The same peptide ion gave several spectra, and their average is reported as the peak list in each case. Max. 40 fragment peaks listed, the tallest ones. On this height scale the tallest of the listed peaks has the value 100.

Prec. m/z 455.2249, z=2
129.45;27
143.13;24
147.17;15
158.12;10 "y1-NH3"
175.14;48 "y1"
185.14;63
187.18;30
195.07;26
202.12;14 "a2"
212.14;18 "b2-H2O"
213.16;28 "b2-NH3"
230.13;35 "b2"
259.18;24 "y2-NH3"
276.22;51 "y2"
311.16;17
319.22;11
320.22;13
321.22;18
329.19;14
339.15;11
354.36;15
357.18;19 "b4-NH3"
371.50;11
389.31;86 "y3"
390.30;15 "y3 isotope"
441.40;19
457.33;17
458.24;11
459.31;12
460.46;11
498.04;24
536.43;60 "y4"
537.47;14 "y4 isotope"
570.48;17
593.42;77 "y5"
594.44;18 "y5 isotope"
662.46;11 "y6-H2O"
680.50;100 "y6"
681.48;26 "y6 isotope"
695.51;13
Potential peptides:
  DNSGFITR, near certain
Matched intensity: 61%
Bonds covered: 6 of 7
From protein: Calcium-dependent protein kinase 2 (CPK2, P49101)
Protein positions: 453-460
Taxon: Zea mays

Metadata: The specimen is from Zea mays. Dissociation method: HCD. The fragment scans are low resolution (about ±0.5 m/z).